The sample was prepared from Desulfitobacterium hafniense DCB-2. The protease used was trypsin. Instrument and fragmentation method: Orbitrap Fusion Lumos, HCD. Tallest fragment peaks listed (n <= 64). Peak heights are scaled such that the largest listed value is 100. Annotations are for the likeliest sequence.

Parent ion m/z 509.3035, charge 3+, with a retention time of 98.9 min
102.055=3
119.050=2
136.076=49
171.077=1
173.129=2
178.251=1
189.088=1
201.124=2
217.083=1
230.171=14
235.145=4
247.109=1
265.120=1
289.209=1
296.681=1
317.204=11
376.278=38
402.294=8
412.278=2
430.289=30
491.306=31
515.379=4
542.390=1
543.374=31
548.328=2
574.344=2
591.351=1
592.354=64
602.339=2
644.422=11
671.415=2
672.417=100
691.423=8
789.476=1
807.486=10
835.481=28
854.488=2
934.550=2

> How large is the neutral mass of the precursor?
In daltons, 1524.889, from (m/z − 1.00728) × 3.

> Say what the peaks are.
376.278 = y_1 +K(tmt), 491.306 = y_2 +D, 592.354 = y_3 +T, 296.681 = y_3²⁺, 691.423 = y_4 +V, 854.488 = y_5 +Y, 317.204 = b_1 +(tmt)-S, 430.289 = b_2 +I, 543.374 = b_3 +I, 672.417 = b_4 +E, 835.481 = b_5 +Y, 934.550 = b_6 +V, 574.344 = y_3-H2O, 412.278 = b_2-H2O, 289.209 = a_1, 402.294 = a_2, 515.379 = a_3, 644.422 = a_4, 807.486 = a_5, 173.129 = VT-CO internal, 189.088 = TD-CO internal, 201.124 = VT internal, 217.083 = TD internal, 102.055 = imm E, 136.076 = imm Y, 230.171 = whole tag

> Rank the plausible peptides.
(tmt)-SIIEYVTDK(tmt)
Confidence: confident, 99%
Runners-up: none found